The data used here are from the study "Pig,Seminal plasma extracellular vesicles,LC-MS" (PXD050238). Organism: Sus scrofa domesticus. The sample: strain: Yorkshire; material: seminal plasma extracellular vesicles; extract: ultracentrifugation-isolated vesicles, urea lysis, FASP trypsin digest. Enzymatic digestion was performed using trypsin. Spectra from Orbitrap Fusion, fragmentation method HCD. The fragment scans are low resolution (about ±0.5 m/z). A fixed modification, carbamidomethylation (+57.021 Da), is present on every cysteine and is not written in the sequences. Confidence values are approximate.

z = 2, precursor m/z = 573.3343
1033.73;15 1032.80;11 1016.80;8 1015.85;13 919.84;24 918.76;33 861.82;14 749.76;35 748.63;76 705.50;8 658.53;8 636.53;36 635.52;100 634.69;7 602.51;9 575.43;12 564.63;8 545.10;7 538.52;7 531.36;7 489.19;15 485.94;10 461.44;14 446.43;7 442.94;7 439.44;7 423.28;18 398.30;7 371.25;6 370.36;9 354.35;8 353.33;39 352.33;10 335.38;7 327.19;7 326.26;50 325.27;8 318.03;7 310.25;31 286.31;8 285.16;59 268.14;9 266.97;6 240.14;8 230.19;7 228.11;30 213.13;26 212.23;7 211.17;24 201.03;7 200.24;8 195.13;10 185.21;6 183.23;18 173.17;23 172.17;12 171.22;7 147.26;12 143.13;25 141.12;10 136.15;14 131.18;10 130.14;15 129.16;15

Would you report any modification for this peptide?
No, nothing to report.

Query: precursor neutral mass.
Result 1144.654 Da; calc: (m/z − 1.00728) × 2.

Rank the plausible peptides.
INGILPDLYK, probability 0.99

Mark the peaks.
147.26 → y(1)
310.25 → y(2)
423.28 → y(3)
538.52 → y(4)
635.52 → y(5)
748.63 → y(6)
861.82 → y(7)
918.76 → y(8)
1032.80 → y(9)
228.11 → b(2)
285.16 → b(3)
398.30 → b(4)
129.16 → y(1)-H2O
211.17 → b(2)-NH3
268.14 → b(3)-NH3
705.50 → b(7)-H2O
200.24 → a(2)
370.36 → a(4)
564.63 → precursor-H2O 2+
136.15 → imm Y
636.53 → y(5) isotope
749.76 → y(6) isotope
919.84 → y(8) isotope

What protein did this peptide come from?
Alkaline phosphodiesterase I (ENPP1, A0A0B8S088), residues 277 to 286.

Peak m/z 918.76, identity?
mz=918.76; ion=y(8); description=the last 8 residues (GILPDLYK), charge 1+

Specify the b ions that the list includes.
b2, b3 and b4.

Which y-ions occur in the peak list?
y1, y2, y3, y4, y5, y6, y7, y8 and y9.